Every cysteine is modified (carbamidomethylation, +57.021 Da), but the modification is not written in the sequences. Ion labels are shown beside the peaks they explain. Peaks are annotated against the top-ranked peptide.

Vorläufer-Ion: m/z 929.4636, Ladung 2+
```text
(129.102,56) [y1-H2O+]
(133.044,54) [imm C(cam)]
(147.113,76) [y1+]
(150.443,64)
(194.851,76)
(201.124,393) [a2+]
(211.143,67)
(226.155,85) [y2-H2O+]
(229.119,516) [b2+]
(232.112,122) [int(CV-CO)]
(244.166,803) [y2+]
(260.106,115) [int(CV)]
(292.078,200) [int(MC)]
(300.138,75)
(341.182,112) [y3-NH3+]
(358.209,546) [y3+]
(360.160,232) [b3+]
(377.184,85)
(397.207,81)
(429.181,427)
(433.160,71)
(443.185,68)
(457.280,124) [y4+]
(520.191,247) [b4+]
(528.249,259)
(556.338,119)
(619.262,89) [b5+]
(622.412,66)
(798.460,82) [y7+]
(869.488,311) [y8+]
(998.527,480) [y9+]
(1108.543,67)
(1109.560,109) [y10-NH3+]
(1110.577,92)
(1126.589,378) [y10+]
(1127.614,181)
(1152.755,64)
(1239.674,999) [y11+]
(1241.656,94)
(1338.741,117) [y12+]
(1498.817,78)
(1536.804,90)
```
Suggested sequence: DLMCVLQEANQVVNPK (confidence 0.99)
Monoisotopic mass: 1856.9125 Da
Precursor mass error: +0.1 ppm
Explained intensity: 75%
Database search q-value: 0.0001

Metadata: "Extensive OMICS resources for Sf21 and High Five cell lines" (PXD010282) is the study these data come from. The study's record names Spodoptera frugiperda and Trichoplusia ni. Sample conditions: strain: High Five; material: cells; extract: tryptic peptides, high pH reversed-phase prefractionated; method: MaxQuant Andromeda peak list, HCD FTMS. For digestion, trypsin was used. The peak lists were processed by MaxQuant, which moves fragments of known charge to their 1+ m/z.